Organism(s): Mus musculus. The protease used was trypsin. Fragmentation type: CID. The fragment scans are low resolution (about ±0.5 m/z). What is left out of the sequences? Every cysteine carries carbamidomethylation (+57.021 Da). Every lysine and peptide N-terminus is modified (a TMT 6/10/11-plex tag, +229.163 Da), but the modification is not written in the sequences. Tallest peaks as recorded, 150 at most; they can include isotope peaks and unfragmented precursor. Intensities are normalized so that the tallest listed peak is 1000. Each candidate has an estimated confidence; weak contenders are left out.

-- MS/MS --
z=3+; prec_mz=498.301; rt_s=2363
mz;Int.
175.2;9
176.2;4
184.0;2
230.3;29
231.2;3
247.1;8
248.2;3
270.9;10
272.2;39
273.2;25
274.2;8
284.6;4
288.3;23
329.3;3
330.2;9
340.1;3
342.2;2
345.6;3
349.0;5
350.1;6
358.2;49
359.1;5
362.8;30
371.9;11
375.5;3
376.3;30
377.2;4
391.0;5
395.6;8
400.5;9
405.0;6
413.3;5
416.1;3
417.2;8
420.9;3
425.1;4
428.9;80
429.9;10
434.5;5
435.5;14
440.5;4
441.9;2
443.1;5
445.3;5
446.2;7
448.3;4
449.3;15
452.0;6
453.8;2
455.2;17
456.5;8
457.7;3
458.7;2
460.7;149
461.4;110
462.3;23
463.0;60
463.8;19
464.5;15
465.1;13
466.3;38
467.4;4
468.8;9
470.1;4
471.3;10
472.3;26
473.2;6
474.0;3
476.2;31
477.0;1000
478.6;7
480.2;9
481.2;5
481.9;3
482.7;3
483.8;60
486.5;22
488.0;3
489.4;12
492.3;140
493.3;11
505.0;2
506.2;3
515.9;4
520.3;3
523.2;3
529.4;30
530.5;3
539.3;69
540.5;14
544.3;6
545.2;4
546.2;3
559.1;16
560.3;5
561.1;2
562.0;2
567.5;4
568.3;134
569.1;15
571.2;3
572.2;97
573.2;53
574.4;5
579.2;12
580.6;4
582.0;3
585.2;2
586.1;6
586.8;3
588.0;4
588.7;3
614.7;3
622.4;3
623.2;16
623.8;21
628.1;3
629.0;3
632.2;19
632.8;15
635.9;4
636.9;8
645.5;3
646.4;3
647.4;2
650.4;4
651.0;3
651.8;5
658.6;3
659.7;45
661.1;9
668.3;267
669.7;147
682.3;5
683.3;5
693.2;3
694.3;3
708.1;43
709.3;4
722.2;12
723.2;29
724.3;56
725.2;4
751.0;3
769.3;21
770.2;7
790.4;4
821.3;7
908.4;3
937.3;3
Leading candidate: QPIRTEYK [high, 99%]
Modified residues: only the fixed ones; Formula: C62[13C]8H115N15[15N]2O18; Monoisotopic mass: 1491.8815 Da; Explained intensity: 19%; Cleavages seen: 4 of 7; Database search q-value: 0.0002; Protein: Pre-mRNA-processing-splicing factor 8 (Prpf8, Q99PV0); Residues: 306-313; Taxon: Mus musculus; Measured neutral mass: 1491.881 Da; Stretches of unproven order: Q1-R4
Annotated peaks: 362.8 is b4++, 376.3 is y1, 377.2 is y1 M+1, 492.3 is parent-H2O+++, 539.3 is y2, 540.5 is y2 M+1, 568.3 is b3 or y7++, 668.3 is y3, 769.3 is y4, 770.2 is y4 M+1